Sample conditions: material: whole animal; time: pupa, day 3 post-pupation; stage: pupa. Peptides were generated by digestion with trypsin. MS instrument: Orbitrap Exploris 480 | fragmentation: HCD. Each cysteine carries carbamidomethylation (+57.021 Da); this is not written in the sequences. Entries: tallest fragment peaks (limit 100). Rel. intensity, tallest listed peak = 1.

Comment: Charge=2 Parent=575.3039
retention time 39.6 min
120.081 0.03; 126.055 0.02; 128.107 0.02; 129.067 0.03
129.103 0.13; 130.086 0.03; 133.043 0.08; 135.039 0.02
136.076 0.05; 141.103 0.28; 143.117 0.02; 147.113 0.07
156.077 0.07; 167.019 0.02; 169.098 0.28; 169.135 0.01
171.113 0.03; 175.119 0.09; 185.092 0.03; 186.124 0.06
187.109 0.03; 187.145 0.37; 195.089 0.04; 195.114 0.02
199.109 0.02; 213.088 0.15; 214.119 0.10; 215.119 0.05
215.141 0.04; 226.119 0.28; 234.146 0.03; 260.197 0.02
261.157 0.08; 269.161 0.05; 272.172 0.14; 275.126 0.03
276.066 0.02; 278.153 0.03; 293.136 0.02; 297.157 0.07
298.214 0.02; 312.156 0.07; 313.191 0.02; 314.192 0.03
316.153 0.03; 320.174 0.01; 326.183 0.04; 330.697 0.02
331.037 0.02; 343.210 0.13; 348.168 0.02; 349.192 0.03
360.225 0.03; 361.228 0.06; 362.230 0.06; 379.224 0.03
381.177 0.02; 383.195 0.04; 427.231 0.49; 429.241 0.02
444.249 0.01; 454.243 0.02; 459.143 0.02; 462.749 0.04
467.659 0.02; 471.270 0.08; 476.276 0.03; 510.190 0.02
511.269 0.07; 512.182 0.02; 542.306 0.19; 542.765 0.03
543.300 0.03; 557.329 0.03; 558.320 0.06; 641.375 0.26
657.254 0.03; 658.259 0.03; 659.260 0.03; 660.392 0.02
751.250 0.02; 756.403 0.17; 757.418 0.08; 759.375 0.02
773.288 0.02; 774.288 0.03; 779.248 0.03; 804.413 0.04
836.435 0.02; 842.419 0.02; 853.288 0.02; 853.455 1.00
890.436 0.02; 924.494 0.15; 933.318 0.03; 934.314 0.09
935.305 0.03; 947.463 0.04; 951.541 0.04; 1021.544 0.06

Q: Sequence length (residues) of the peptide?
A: Its length is 12 residues.

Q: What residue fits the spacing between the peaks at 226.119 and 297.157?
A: The gap amounts to 71.038; the matching residue is alanine (A) at residue mass 71.037.

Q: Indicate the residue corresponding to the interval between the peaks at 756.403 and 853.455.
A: The interval measures 97.052 and matches proline (P), residue mass 97.053.

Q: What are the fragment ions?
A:
- y_1, 175.119
- y_3, 343.210
- y_4, 471.270
- y_5, 542.306
- y_6, 641.375
- y_7, 756.403
- y_8, 853.455
- y_8²⁺, 427.231
- y_9, 924.494
- y_9²⁺, 462.749
- y_10, 1021.544
- b_2, 129.067
- b_3, 226.119
- b_4, 297.157
- y_3-NH3, 326.183
- y_4-NH3, 454.243
- y_8-NH3, 836.435
- a_4, 269.161
- int. AP-CO, 141.103
- int. VA-CO, 143.117
- int. AP, 169.098
- int. VA, 171.113
- int. PD-CO, 185.092
- int. PD, 213.088
- int. PDV, 312.156
- int. PAPD, 381.177
- int. APDV, 383.195

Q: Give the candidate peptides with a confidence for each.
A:
#1 GAPAPDVAQPAR	99%

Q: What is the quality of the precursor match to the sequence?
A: The calculated m/z comes out at 575.3042, for an error of -0.5 ppm.

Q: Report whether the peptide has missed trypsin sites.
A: Count: 0.